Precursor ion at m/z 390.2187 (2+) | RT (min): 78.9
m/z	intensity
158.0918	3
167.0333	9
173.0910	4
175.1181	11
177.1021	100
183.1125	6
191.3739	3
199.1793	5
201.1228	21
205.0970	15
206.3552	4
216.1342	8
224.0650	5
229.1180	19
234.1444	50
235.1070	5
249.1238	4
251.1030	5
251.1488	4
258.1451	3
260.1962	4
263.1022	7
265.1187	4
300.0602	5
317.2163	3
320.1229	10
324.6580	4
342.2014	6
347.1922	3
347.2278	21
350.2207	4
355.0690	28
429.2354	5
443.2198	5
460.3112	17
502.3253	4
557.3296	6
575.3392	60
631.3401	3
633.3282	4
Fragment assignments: [(234.1444, "y2 +SK"), (347.2278, "y3 +I"), (460.3112, "y4 +L"), (575.3392, "y5 +D"), (205.0970, "b2 +GF"), (320.1229, "b3 +D"), (633.3282, "b6 +LIS"), (216.1342, "y2-H2O"), (557.3296, "y5-H2O"), (177.1021, "a2"), (183.1125, "internal-IS-H2O"), (201.1228, "internal-IS"), (229.1180, "internal-DL"), (235.1070, "internal-FD-CO"), (263.1022, "internal-FD"), (342.2014, "internal-DLI"), (429.2354, "internal-DLIS")]
Putative peptide: GFDLISK (98%)
Molecular formula: C36H58N8O11
Calculated monoisotopic mass: 778.4225 Da
Precursor mass error: +0.4 ppm
Explained intensity: 74%
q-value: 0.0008
Source protein: Membrane protein insertase YidC (yidC, O66561)
Location: 103-109
Taxon: Aquifex aeolicus
Neutral mass: 778.423 Da
Termini: one end was not made by the enzyme

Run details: The origin of the sample is Aquifex aeolicus. Conditions of this sample: strain: VF5; material: cells; medium: SME mineral medium with thiosulfate under H2/CO2; time: late exponential phase; extract: total protein extract (5% SDS), S-Trap digestion. The peptides come from proteins digested with trypsin. Instrument = Q Exactive; fragmentation = HCD.